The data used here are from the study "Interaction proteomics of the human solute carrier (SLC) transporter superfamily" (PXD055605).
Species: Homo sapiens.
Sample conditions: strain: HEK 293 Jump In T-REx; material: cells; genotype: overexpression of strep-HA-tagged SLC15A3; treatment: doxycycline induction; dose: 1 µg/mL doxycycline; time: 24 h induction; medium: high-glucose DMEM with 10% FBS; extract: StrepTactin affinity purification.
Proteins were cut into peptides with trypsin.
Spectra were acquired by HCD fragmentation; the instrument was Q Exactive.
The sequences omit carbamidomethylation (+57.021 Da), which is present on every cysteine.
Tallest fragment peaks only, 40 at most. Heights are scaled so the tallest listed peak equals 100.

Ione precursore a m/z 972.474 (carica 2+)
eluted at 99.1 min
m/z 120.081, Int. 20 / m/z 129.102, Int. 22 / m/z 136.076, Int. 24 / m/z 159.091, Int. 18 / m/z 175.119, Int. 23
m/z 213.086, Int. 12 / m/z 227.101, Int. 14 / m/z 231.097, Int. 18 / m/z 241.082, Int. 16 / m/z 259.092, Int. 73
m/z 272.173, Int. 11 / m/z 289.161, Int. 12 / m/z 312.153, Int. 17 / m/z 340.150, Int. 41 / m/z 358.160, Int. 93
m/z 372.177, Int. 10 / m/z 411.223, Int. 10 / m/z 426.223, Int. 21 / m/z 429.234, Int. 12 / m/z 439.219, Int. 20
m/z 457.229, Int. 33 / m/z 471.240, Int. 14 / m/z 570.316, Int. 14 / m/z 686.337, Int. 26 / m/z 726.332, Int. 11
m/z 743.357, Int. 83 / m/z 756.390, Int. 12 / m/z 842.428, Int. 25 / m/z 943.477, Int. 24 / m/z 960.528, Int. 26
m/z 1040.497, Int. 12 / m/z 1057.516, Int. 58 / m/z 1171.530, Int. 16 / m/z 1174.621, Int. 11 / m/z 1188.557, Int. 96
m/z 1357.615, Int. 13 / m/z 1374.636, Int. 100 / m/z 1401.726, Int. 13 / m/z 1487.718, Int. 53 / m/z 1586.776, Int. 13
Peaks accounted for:
175.119 y(1) +R
289.161 y(2) +N
426.223 y(3) +H
686.337 y(5) +PY
743.357 y(6) +G
842.428 y(7) +V
943.477 y(8) +T
1057.516 y(9) +N
1188.557 y(10) +M
1374.636 y(11) +W
1487.718 y(12) +L
1586.776 y(13) +V
259.092 b(2) +EE
358.160 b(3) +V
457.229 b(4) +V
570.316 b(5) +L
756.390 b(6) +W
726.332 y(6)-NH3
1040.497 y(9)-NH3
1171.530 y(10)-NH3
1357.615 y(11)-NH3
241.082 b(2)-H2O
340.150 b(3)-H2O
439.219 b(4)-H2O
231.097 a(2)
429.234 a(4)
136.076 Imm-Y
159.091 Imm-W
Match: EEVVLWMNTVGPYHNR
Match probability: 0.99
Calculated mass: 1942.9360 Da
Backbone bonds with an ion: 13 of 15
From protein: Transmembrane 9 superfamily member 3 (TM9SF3, Q9HD45)
Location: 39-54
Taxon: Homo sapiens
Stretches of unproven order: P12-Y13